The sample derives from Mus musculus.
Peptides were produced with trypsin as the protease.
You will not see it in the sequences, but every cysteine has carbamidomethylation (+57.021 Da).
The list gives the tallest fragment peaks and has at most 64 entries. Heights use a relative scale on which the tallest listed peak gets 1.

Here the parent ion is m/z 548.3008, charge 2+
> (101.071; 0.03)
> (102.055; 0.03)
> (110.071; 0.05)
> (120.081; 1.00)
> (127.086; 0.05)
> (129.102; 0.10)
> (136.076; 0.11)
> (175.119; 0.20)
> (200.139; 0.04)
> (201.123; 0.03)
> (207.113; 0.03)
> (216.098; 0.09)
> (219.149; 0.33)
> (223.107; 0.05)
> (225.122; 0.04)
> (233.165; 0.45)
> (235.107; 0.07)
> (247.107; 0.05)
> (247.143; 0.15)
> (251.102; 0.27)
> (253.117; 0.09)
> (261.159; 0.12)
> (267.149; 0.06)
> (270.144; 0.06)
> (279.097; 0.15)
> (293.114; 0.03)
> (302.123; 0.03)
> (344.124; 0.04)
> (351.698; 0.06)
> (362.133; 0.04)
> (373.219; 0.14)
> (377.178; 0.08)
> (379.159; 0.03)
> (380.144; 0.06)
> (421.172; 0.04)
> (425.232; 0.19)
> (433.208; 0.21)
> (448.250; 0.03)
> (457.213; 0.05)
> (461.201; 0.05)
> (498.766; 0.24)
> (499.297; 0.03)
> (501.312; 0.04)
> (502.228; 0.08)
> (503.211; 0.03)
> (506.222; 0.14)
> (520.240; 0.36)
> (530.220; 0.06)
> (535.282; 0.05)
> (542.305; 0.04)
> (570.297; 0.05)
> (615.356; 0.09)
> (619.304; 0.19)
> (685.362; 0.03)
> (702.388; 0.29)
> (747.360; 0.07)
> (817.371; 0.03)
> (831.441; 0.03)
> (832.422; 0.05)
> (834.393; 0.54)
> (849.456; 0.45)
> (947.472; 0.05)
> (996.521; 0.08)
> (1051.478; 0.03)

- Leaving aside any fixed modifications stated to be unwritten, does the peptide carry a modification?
  No, none to report.

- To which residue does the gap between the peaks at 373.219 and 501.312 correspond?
  The peaks are 128.093 apart, matching lysine (K) with residue mass 128.095.

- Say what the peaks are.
  175.119 is y1, 373.219 is y3, 501.312 is y4, 615.356 is y5, 702.388 is y6, 351.698 is y6++, 849.456 is y7, 425.232 is y7++, 996.521 is y8, 498.766 is y8++, 247.143 is b2, 685.362 is y6-NH3, 831.441 is y7-H2O, 219.149 is a2, 207.113 is FS-CO internal, 235.107 is FS internal, 120.081 is imm. F

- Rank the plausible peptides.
  VFFSNKPTR
Est. probability: 99%